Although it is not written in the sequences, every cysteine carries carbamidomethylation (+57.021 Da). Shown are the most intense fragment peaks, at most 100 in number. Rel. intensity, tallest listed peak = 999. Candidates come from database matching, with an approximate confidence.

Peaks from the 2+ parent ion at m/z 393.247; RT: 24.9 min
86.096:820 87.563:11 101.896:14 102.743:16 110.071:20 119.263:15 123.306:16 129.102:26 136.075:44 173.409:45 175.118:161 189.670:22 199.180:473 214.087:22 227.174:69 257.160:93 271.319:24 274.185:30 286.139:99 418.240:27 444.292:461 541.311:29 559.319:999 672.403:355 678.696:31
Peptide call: IIDGIVR - high
Mods: none
Calculated monoisotopic mass: 784.4807 Da
Neutral mass: 784.479 Da
Peak annotations:
559.32  y5
86.10  imm. L/I
199.18  a2
444.29  y4
672.40  y6
175.12  y1
286.14  IDG internal
257.16  y2-NH3
227.17  b2
274.19  y2
541.31  y5-H2O

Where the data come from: Species: Ferrimicrobium acidiphilum DSM 19497. Conditions of this sample: strain: DSM 19497; material: cells. The peptides come from proteins digested with trypsin. Fragmentation was carried out by HCD, with Orbitrap Fusion as the instrument.